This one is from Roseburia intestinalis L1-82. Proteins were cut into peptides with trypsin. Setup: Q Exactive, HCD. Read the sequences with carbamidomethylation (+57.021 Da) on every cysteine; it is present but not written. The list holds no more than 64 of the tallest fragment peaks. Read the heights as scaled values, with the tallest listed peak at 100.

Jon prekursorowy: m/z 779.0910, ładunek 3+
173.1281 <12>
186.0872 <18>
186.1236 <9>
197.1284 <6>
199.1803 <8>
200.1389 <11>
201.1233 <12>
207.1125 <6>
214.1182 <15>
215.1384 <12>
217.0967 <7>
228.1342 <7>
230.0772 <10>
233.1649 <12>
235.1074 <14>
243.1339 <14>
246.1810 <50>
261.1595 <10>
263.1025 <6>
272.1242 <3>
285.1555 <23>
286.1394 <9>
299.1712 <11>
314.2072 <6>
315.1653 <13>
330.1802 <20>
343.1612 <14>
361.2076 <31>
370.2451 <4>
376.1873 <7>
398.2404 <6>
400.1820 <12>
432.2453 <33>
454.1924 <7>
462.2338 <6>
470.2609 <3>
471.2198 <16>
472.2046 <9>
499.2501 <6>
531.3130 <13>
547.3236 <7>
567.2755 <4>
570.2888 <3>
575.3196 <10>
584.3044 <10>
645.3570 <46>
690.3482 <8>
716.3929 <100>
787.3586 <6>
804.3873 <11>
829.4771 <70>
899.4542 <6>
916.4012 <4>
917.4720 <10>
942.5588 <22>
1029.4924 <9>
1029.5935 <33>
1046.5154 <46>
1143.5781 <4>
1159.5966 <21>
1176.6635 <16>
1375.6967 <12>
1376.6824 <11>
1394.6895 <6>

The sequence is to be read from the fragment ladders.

From precursor m/z 779.0910 and charge 3+, the neutral mass comes to 2334.251 Da.

y series, read from the C-terminus, starting from water plus a proton (19.018):
y2 246.1810: +227.1632 = a mass that would fit K + V
y3 361.2076: +115.0266 = D
y4 432.2453: +71.0377 = A
y5 531.3130: +99.0677 = V
y6 645.3570: +114.0440 = N
y7 716.3929: +71.0359 = A
y8 829.4771: +113.0842 = L/I
y9 942.5588: +113.0817 = L/I
y10 1029.5935: +87.0347 = S
y11 1176.6635: +147.0700 = F
Remainder from the last y ion to MH+: 1158.59 = an unread stretch

Take a proton (1.007) as the start and read the b series from the N-terminus:
b2 200.1389: +199.1316 = a mass that would fit A + K
b3 315.1653: +115.0264 = D
b4 462.2338: +147.0685 = F
b5 575.3196: +113.0858 = L/I
b6 690.3482: +115.0286 = D
b7 804.3873: +114.0391 = N
b8 917.4720: +113.0847 = L/I
b9 1046.5154: +129.0434 = E
b10 1159.5966: +113.0812 = L/I

That gives {199.1316}DFLDNLELFSLLANVAD{227.1632}; these steps do not settle the rest. Read L as L or I.

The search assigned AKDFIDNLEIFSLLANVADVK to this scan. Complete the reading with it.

AK weighs 199.132, for the gap of 199.1316.
VK weighs 227.163, for the gap of 227.1632.
The peptide's calculated mass is 2334.247 Da.

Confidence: almost certain, 99%
Peak labels:
  173.13 int(SL-CO)
  186.09 int(AN)
  186.12 int(NV-CO)
  200.14 b2
  201.12 int(SL)
  207.11 int(FS-CO)
  214.12 int(NV)
  215.14 int(LE-CO)
  217.10 int(FS-H2O)
  228.13 int(NL)
  230.08 int(DN)
  233.16 int(FI-CO)
  235.11 int(FS)
  243.13 int(LE)
  246.18 y2
  261.16 int(FI)
  263.10 int(DF)
  285.16 int(ANV)
  286.14 int(VAD)
  299.17 int(LAN)
  314.21 int(SLL)
  315.17 b3
  343.16 int(IDN)
  361.21 y3
  376.19 int(DFI)
  398.24 int(LANV)
  400.18 int(NVAD)
  432.25 y4
  462.23 b4
  470.26 int(NLEI)
  472.20 int(DNLE)
  531.31 y5
  547.32 a5
  575.32 b5
  645.36 y6
  690.35 b6
  716.39 y7
  787.36 b7-NH3
  804.39 b7
  829.48 y8
  899.45 b8-H2O
  917.47 b8
  942.56 y9
  1029.49 b9-NH3
  1029.59 y10
  1046.52 b9
  1159.60 b10
  1176.66 y11
  1375.70 b12-H2O
  1376.68 b12-NH3